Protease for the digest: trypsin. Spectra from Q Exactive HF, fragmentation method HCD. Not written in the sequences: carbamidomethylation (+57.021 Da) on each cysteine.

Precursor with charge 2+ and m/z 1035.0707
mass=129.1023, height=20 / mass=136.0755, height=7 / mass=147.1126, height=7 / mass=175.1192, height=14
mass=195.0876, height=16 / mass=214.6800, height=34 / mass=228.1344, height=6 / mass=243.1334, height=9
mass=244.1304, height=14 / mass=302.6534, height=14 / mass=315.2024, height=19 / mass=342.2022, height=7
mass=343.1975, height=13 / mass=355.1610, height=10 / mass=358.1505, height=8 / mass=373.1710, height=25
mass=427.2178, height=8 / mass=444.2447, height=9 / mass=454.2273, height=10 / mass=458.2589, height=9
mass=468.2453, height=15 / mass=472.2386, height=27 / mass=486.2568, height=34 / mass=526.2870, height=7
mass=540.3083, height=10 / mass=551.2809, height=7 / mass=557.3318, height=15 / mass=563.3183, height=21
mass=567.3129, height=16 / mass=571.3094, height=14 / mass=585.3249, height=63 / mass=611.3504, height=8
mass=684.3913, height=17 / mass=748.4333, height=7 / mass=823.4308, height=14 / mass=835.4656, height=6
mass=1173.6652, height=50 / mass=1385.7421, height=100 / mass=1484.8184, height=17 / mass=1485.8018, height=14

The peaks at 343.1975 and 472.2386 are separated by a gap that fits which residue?
It works out to 129.0411, which fits glutamate (E) (residue mass 129.0426).

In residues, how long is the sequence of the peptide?
It contains 20 residues.

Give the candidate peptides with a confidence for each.
VSGVEIVPDPIQSGKPATFK [near certain, 99%]

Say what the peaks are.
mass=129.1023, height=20 y1-H2O / mass=136.0755, height=7 unknown / mass=147.1126, height=7 y1 / mass=175.1192, height=14 unknown
mass=195.0876, height=16 unknown / mass=214.6800, height=34 unknown / mass=228.1344, height=6 unknown / mass=243.1334, height=9 int(EI)
mass=244.1304, height=14 b3 / mass=302.6534, height=14 unknown / mass=315.2024, height=19 a4 / mass=342.2022, height=7 int(VEI)
mass=343.1975, height=13 b4 / mass=355.1610, height=10 unknown / mass=358.1505, height=8 unknown / mass=373.1710, height=25 int(SGVE)
mass=427.2178, height=8 unknown / mass=444.2447, height=9 a5 / mass=454.2273, height=10 b5-H2O / mass=458.2589, height=9 unknown
mass=468.2453, height=15 unknown / mass=472.2386, height=27 b5 / mass=486.2568, height=34 unknown / mass=526.2870, height=7 unknown
mass=540.3083, height=10 unknown / mass=551.2809, height=7 int(PDPIQ) / mass=557.3318, height=15 a6 / mass=563.3183, height=21 y5
mass=567.3129, height=16 b6-H2O / mass=571.3094, height=14 unknown / mass=585.3249, height=63 b6 / mass=611.3504, height=8 int(PIQSGK)
mass=684.3913, height=17 b7 / mass=748.4333, height=7 y7 / mass=823.4308, height=14 unknown / mass=835.4656, height=6 y8
mass=1173.6652, height=50 y11 / mass=1385.7421, height=100 y13 / mass=1484.8184, height=17 y14 / mass=1485.8018, height=14 unknown